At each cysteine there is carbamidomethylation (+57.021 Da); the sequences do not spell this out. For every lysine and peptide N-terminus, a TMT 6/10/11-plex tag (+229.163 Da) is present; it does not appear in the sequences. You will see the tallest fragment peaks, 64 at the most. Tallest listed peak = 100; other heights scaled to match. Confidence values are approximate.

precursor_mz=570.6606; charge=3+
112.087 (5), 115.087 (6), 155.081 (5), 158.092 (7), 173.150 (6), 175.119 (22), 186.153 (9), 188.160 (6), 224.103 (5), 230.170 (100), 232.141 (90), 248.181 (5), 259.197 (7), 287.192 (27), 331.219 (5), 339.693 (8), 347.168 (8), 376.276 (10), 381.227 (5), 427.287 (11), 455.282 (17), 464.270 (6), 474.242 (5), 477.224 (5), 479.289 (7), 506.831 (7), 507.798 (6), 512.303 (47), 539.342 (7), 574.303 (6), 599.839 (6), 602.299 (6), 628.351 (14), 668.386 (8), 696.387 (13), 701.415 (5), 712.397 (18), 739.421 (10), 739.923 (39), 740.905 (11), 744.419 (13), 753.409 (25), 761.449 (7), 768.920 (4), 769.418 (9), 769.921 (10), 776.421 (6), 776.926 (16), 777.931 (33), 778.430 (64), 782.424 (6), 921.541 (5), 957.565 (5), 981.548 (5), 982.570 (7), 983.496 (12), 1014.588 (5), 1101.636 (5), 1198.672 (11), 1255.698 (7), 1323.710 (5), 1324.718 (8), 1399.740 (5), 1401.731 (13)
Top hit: GPAGPSGPVGKDGR 0.99
Theoretical neutral mass: 1708.9626 Da; Precursor error: -1.5 ppm; Bonds covered: 9 of 13; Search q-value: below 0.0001; Protein match: Collagen alpha-2(I) chain (Col1a2, Q01149); Position in protein: 1060-1073; Species: Mus musculus; Measured neutral mass: 1708.960 Da
Marked peaks:
112.087 5 Imm-R-NH3
115.087 6 none
155.081 5 int. GP
158.092 7 y1-NH3+
173.150 6 none
175.119 22 y1+
186.153 9 none
188.160 6 none
224.103 5 none
230.170 100 cleaved tag
232.141 90 y2+
248.181 5 none
259.197 7 a1+
287.192 27 b1+
331.219 5 none
339.693 8 none
347.168 8 y3+
376.276 10 none
381.227 5 y5++
427.287 11 a3+
455.282 17 b3+
464.270 6 none
474.242 5 none
477.224 5 none
479.289 7 y7++
506.831 7 none
507.798 6 y8++
512.303 47 b4+
539.342 7 none
574.303 6 none
599.839 6 y10++
602.299 6 none
628.351 14 y11++
668.386 8 a6+
696.387 13 b6+
701.415 5 none
712.397 18 y13++
739.421 10 none
739.923 39 b12++
740.905 11 none
744.419 13 y5-NH3+
753.409 25 b7+
761.449 7 y5+
768.920 4 none
769.418 9 none
769.921 10 none
776.421 6 none
776.926 16 none
777.931 33 none
778.430 64 none
782.424 6 none
921.541 5 none
957.565 5 y7+
981.548 5 none
982.570 7 none
983.496 12 none
1014.588 5 y8+
1101.636 5 none
1198.672 11 y10+
1255.698 7 y11+
1323.710 5 none
1324.718 8 none
1399.740 5 none
1401.731 13 none

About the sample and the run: This one is from Mus musculus. Sample details: strain: C57BL/6 background; material: tibialis anterior muscle; health: mixed: healthy and Duchenne muscular dystrophy models; time: 16 weeks of age; multiplexed genotypes: wild type, mdx, mdx52 (3 mice each). The proteins were cleaved with trypsin. Fragment spectra were generated by HCD and measured on Q Exactive.